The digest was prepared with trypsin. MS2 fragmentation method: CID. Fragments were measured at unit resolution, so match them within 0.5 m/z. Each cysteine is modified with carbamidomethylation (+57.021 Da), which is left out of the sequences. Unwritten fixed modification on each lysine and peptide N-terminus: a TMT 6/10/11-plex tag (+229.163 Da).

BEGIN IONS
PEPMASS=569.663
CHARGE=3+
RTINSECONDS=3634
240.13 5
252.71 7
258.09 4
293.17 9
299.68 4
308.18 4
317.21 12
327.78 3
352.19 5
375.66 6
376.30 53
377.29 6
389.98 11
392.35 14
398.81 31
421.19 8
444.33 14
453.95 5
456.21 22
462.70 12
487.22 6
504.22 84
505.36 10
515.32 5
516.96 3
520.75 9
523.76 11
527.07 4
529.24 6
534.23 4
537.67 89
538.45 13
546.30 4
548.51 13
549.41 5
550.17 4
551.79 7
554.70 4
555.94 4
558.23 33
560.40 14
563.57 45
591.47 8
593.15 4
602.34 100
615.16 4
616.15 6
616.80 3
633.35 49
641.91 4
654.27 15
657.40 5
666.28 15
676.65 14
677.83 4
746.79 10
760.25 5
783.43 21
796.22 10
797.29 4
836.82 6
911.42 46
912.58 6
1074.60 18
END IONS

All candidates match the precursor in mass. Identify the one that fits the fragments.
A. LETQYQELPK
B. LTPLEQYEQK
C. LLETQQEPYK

The answer is B, LTPLEQYEQK. Match counts for b and y ions: 2 for A, 14 for B and 2 for C.

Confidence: 99%
Interpreted peaks:
252.71: y2^2
317.21: y3^2
376.30: y1
377.29: y1 13C
392.35: b5^2
398.81: y4^2
444.33: b2
456.21: b6^2
462.70: y5^2
504.22: y2
505.36: y2 13C
537.67: b7^2
563.57: precursor-H2O^3
602.34: b8^2
633.35: y3
654.27: b4
666.28: b9^2
783.43: b5
796.22: y4
797.29: y4 13C
911.42: b6
912.58: b6 13C
1074.60: b7